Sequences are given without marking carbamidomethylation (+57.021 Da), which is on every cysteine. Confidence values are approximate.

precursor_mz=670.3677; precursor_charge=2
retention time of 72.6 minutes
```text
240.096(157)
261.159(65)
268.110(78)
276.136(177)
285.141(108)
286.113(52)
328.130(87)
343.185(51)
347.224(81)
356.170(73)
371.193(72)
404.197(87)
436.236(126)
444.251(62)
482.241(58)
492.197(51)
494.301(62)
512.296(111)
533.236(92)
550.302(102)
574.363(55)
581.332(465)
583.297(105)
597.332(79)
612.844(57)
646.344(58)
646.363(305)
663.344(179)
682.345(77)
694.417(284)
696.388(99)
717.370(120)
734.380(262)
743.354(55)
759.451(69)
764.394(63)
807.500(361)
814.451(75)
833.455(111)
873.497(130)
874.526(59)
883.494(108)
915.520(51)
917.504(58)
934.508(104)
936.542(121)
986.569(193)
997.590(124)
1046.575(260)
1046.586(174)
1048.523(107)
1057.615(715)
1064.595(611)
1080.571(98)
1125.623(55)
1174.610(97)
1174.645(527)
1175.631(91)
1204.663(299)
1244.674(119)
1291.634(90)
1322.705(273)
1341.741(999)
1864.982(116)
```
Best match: FQQELISFLSK - very strong
Chemical formula: C63H98N14O18
Precursor mass error: +1.9 ppm
Bond coverage: 6 of 10
Measured neutral mass: 1338.721 Da
Order not fixed by the main ion series: F1-Q2, F8-K11
What each peak is:
b2: 276.136
internal-QEL: 371.193
b3: 404.197
y4: 494.301
b4: 533.236
y5: 581.332
y6: 694.417
y7: 807.500
y8: 936.542
y9-H2O: 1046.586
y9: 1064.595
y10-H2O: 1174.645

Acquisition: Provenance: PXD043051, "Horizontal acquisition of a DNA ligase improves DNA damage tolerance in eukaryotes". Organism: Adineta vaga. The sample: material: whole animal soluble protein extract. The protease used was trypsin. Data acquired on timsTOF Pro.